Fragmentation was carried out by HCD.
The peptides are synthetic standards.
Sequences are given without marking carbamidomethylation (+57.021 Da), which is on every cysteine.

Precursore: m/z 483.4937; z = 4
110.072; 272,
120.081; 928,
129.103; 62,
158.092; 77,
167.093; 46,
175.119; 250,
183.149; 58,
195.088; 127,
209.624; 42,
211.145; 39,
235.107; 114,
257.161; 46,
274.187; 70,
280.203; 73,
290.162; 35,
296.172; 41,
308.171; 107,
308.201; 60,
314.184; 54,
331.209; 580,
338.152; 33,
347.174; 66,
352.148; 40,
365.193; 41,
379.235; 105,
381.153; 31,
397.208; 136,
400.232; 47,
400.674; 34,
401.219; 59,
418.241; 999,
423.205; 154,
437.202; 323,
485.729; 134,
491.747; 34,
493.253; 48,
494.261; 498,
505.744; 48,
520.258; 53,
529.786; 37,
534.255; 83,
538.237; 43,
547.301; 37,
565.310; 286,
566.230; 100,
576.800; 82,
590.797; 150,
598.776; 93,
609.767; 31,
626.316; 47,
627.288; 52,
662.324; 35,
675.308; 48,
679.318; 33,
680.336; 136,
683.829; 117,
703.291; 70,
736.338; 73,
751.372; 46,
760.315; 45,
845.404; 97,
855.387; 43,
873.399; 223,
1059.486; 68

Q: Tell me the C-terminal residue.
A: Residue: arginine (R).

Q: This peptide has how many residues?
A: It has 19 residues.

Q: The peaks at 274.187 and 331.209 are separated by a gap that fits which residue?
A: The spacing comes out at 57.022. That corresponds to glycine (G), residue mass 57.021.

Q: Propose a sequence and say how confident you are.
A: IGHGQGEGHPPLADFSGVR
Confidence: 99%
Lower-ranked matches: -

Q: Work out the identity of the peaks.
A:
m/z 110.072: H immonium
m/z 120.081: F immonium
m/z 158.092: y1-17
m/z 167.093: int(GH-28)
m/z 175.119: y1
m/z 183.149: int(PL-28)
m/z 195.088: int(GH)
m/z 209.624: y4^2
m/z 211.145: int(PL)
m/z 235.107: int(FS)
m/z 257.161: y2-17
m/z 274.187: y2
m/z 290.162: b3-18
m/z 308.171: b3
m/z 314.184: y3-17
m/z 331.209: y3
m/z 365.193: b4
m/z 379.235: int(PPLA)
m/z 381.153: int(GEGH)
m/z 397.208: int(PLAD)
m/z 400.232: y4-18
m/z 401.219: y4-17
m/z 418.241: y4
m/z 437.202: b9^2
m/z 485.729: b10^2
m/z 493.253: b5
m/z 494.261: int(PPLAD)
m/z 529.786: y10^2
m/z 534.255: b11^2
m/z 547.301: y5-18
m/z 565.310: y5
m/z 590.797: b12^2
m/z 626.316: b13^2
m/z 662.324: y6-18
m/z 679.318: b7
m/z 680.336: y6
m/z 683.829: b14^2
m/z 736.338: b8
m/z 751.372: y7
m/z 845.404: a9
m/z 855.387: b9-18
m/z 873.399: b9

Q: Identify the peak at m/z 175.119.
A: The signal at m/z 175.119 is annotated y1: the last residue (R), charge 1+.